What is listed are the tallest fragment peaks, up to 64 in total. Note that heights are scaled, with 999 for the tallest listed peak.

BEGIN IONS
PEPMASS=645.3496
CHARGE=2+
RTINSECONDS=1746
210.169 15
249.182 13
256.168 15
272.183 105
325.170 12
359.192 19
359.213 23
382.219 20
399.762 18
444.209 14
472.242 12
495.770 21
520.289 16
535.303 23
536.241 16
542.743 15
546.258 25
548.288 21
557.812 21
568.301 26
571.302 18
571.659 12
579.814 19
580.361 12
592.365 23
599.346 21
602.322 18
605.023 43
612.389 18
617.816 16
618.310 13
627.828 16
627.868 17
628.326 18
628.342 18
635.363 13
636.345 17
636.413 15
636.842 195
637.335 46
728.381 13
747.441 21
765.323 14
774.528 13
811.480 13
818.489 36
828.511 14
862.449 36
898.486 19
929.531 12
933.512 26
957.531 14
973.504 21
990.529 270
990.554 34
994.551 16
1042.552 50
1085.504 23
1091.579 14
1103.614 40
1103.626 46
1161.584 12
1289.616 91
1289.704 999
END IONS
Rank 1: WIGDATRLETK [very strong, 99%]
Mods: none
Molecular formula: C57H92N16O18
Calculated monoisotopic mass: 1288.6776 Da
Precursor mass error: +5.5 ppm
Backbone bonds with an ion: 6 of 10
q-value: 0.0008
Neutral mass: 1288.685 Da
Fragment matches:
- precursor, 1289.70
- y9, 990.53
- precursor-NH3++, 636.84
- a2, 272.18
- b9, 1042.55
- y10, 1103.61
- y7, 818.49
- y8, 933.51
- y9++, 495.77
- y6, 747.44
- y9-NH3, 973.50
- y3-H2O, 359.19
- precursor-H2O++, 636.35

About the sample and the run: Sample organism: Arabidopsis thaliana. The sample: material: seedlings; time: 10 days; extract: anti-GFP immunoprecipitation. The proteins were cleaved with trypsin. Instrument used: timsTOF Pro. Fragmentation used: CID.